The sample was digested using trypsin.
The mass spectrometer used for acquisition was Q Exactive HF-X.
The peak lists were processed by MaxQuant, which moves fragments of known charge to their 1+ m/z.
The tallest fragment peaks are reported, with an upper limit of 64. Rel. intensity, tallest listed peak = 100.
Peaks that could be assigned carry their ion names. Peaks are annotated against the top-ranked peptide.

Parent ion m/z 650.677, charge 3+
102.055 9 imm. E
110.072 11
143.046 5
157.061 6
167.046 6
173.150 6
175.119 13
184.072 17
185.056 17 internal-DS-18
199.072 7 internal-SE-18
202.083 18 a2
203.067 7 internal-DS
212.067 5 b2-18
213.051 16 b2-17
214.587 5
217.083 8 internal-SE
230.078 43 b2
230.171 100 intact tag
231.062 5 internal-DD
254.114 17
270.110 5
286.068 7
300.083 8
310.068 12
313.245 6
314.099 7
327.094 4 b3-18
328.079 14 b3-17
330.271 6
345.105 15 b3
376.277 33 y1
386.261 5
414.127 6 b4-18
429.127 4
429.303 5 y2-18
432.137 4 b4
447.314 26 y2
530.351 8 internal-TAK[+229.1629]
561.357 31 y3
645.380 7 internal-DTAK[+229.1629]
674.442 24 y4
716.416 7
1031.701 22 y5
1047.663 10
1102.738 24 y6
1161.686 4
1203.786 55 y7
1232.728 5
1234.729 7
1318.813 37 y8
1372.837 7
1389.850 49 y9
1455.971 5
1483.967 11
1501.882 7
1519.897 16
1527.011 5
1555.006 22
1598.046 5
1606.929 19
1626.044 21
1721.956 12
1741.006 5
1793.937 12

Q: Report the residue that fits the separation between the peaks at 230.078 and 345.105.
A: It works out to 115.027, which fits aspartate (D) (residue mass 115.027).

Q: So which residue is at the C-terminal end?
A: Lysine, K.

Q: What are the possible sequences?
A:
- NDDSEADTAK[+229.1629]LNAK[+229.1629] | almost certain, 99%